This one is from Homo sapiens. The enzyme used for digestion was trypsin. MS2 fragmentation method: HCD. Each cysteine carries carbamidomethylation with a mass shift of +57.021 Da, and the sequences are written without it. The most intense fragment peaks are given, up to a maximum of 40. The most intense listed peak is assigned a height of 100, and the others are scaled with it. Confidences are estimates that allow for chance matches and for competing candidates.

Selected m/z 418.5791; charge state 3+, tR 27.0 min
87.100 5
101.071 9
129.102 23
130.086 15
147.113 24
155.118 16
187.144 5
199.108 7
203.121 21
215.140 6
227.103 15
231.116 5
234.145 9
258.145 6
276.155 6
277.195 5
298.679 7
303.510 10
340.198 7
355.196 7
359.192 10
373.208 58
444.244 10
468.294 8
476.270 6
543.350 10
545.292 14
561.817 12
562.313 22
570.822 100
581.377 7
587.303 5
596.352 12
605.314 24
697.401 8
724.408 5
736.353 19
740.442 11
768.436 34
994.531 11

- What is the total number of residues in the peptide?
  Peptide length = 11 residues.

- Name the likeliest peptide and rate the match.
  IPRTLQTAPEK
Match probability: 99%

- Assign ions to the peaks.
  147.113 is y1 | 276.155 is y2 | 373.208 is y3 | 444.244 is y4 | 545.292 is y5 | 570.822 is y10(2+) | 468.294 is b4 | 581.377 is b5 | 129.102 is y1-18 | 130.086 is y1-17 | 258.145 is y2-18 | 355.196 is y3-18 | 561.817 is y10-18(2+) | 562.313 is y10-17(2+) | 187.144 is TL-28 internal | 199.108 is PE-28 internal | 215.140 is TL internal | 227.103 is PE internal | 596.352 is PRTLQ internal | 697.401 is PRTLQT internal | 101.071 is imm(Q)

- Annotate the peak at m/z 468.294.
  The peak at m/z 468.294 is b4: the first 4 residues (IPRT), charge 1+.

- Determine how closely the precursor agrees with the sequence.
  Theoretical m/z = 418.5786, thus error = +1.2 ppm.

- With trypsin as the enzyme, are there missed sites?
  1; cleavage was missed after R3.

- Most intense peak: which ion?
  Assignment for m/z 570.822: y10(2+), i.e. the last 10 residues (PRTLQTAPEK), charge 2+.